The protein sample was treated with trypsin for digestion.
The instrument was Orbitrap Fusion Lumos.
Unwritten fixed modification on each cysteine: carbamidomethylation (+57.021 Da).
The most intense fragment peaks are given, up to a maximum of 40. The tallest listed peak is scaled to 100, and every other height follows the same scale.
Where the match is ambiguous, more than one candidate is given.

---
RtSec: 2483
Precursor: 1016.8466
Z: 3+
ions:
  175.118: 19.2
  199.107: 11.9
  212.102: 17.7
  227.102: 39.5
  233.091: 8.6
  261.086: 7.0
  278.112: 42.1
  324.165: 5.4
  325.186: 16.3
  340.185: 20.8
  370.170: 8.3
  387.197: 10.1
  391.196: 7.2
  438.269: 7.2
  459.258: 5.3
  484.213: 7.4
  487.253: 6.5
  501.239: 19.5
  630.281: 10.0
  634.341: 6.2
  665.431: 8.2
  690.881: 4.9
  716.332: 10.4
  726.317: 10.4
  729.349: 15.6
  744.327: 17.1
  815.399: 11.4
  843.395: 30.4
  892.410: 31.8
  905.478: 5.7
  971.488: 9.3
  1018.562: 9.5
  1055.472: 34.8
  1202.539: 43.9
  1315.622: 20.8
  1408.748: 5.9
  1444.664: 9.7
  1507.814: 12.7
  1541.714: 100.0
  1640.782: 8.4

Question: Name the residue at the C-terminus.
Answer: R = arginine.

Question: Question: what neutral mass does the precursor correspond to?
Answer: That works out to 3047.518 Da: (m/z − 1.00728) × 3.

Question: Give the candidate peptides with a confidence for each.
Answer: YNIESHVKPNILVPEIFYYVENPDR
Est. probability: 0.99

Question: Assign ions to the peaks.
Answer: {"175.118": "y1", "199.107": "internal PE-CO", "212.102": "internal PN", "227.102": "internal PE", "261.086": "b2-NH3", "278.112": "b2", "324.165": "internal SHV", "325.186": "internal PNI", "340.185": "internal PEI", "370.170": "y3-NH3", "387.197": "y3", "391.196": "b3", "438.269": "internal PNIL", "484.213": "y4-NH3", "487.253": "internal PEIF", "501.239": "y4", "630.281": "y5", "716.332": "a6", "726.317": "b6-H2O", "729.349": "y6", "744.327": "b6", "815.399": "a7", "843.395": "b7", "892.410": "y7", "971.488": "b8", "1055.472": "y8", "1202.539": "y9", "1315.622": "y10", "1408.748": "b12", "1444.664": "y11", "1507.814": "b13", "1541.714": "y12", "1640.782": "y13"}

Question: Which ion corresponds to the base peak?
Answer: m/z: 1541.714 | Ion: y12 | Description: the last 12 residues (PEIFYYVENPDR), charge 1+

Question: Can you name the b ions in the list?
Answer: b2, b3, b6, b7, b8, b12 and b13.

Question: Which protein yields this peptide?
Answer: Uncharacterized protein (Fjoh_4324, A5FBU3), residues 302 to 326.

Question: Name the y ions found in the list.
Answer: y1, y3, y4, y5, y6, y7, y8, y9, y10, y11, y12 and y13.